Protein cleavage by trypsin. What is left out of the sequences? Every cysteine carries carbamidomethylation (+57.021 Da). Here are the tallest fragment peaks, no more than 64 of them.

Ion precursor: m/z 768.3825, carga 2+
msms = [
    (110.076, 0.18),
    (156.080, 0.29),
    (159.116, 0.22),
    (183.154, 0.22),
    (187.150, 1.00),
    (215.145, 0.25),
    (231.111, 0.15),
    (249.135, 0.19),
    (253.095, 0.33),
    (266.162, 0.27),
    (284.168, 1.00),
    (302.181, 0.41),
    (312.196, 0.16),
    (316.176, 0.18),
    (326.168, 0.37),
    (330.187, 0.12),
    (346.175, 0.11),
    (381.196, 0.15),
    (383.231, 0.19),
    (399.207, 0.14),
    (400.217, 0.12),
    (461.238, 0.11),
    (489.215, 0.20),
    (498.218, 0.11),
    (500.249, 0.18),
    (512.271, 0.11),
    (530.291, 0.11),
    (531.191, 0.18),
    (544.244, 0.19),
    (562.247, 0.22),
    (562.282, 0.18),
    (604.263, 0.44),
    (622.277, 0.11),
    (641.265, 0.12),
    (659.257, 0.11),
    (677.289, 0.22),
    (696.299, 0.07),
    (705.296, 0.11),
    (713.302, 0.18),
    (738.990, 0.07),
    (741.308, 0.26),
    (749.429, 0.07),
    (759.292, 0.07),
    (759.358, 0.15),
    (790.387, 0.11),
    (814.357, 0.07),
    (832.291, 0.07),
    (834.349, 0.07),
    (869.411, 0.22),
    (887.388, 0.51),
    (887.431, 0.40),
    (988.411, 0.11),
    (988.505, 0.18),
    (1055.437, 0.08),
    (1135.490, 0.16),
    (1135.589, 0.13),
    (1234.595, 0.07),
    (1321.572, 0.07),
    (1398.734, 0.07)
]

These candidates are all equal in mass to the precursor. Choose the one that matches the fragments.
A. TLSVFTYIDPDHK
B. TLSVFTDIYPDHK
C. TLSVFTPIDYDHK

C, i.e. TLSVFTPIDYDHK. A count of matched b and y ions gives 7 for A, 7 for B and 10 for C.

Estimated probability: 99%
Marked peaks: y2 at 284.168 | a2 at 187.150 | PIDYD internal at 604.263 | b3 at 302.181 | y7 at 887.431 | DH internal at 253.095 | y2-H2O at 266.162 | b2 at 215.145 | y5 at 677.289 | y4 at 562.247 | y7-H2O at 869.411 | y4-H2O at 544.244 | b4-H2O at 383.231 | DYDH internal at 531.191 | y8 at 988.505 | TPI internal at 312.196 | prec-H2O^2 at 759.358 | y3-H2O at 381.196 | y3 at 399.207 | y9 at 1135.589 | FTP internal at 346.175 | b5-H2O at 530.291 | y5-H2O at 659.257 | y6 at 790.387 | y10 at 1234.595